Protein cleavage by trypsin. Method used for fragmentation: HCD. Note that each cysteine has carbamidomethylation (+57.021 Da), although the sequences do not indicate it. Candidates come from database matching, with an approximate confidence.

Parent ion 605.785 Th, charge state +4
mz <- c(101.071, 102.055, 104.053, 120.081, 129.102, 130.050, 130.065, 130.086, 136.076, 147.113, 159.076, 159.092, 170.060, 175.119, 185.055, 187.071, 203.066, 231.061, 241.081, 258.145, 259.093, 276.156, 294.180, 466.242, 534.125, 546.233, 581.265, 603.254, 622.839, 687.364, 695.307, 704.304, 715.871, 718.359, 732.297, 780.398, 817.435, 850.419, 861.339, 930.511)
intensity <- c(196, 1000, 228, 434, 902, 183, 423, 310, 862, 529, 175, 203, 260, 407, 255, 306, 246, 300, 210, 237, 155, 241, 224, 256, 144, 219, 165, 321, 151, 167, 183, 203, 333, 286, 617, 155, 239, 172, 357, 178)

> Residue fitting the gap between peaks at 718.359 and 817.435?
A residue mass of 99.068, that of valine (V), matches the observed gap of 99.076.

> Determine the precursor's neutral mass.
First m/z − 1.00728, then × 4: 2419.111 Da.

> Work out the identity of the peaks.
147.11 (y1 +K) | 276.16 (y2 +E) | 718.36 (y6) | 817.44 (y7 +V) | 930.51 (y8 +L) | 622.84 (y11²⁺ +GEK) | 687.36 (y12²⁺ +E) | 715.87 (y13²⁺ +G) | 780.40 (y14²⁺ +E) | 546.23 (b4) | 603.25 (b5 +G) | 732.30 (b6 +E) | 861.34 (b7 +E) | 129.10 (y1-H2O) | 130.09 (y1-NH3) | 258.15 (y2-H2O) | 704.30 (a6) | 102.06 (imm. E) | 104.05 (imm. M)

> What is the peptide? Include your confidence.
MREEGEEEGEGEKLVEEALEK - 99%

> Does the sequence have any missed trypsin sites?
missed=2; after R2 and K13.

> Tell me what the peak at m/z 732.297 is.
Identity of m/z 732.297: b6 - the first 6 residues (MREEGE), charge 1+.

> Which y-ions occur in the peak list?
y1, y2, y6, y7, y8, y11, y12, y13 and y14.

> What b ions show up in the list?
b4, b5, b6 and b7.